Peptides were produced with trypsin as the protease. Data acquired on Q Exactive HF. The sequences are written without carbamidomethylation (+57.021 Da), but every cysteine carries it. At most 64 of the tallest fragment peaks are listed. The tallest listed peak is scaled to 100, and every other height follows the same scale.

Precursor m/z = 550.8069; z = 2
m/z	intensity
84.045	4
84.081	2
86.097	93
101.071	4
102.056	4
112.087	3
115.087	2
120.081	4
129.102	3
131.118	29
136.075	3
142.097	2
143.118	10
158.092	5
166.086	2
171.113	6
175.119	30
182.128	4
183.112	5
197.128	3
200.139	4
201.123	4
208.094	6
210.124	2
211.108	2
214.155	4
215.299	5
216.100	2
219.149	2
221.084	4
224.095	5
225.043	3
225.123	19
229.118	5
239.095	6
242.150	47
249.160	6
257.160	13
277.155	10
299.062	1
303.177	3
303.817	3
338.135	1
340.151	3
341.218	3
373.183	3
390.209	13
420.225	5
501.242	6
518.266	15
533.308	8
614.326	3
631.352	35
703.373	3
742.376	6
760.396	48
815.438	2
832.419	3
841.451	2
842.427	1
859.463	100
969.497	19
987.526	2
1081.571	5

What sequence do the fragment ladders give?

The precursor's neutral mass is 1099.599 Da, given m/z 550.8069 and charge 2+.

For the y series, read from the C-terminus and start from water plus a proton (19.018):
y1 175.119: +156.101 = R
y? 303.177: +128.058 = a gap that fits Q, or A + G (order open)
y? 390.209: +87.032 = S
y? 518.266: +128.057 = Q
y? 631.352: +113.086 = L/I
y? 760.396: +129.044 = E
y? 859.463: +99.067 = V
y? 987.526: +128.063 = Q
What is left from the last y ion to MH+: 113.08 = L/I

Take a proton (1.007) as the start and read the b series from the N-terminus:
b2 242.150: +241.143 = a gap that fits L/I + Q (order open)
b3 341.218: +99.068 = V

Result: LQVELQS[gap 128.058]R, incomplete where a mass is shown. I and L are not distinguished.

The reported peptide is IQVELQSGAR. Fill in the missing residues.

Gap 128.058 -> GA (128.059)
Total: 1099.599 Da calculated, 1099.599 Da from the precursor.

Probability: 99%
Assignments:
imm(E-H2O)	84.045
imm(L/I)	86.097
imm(Q)	101.071
imm(E)	102.056
imm(R-NH3)	112.087
y1-NH3	158.092
y1	175.119
internal VE-CO	201.123
internal VE-H2O	211.108
a2	214.155
internal QS	216.100
b2-NH3	225.123
internal VE	229.118
b2	242.150
y3	303.177
b3	341.218
y4-NH3	373.183
y4	390.209
y5-NH3	501.242
y5	518.266
y6-NH3	614.326
y6	631.352
y7	760.396
y8-H2O	841.451
y8	859.463
y9	987.526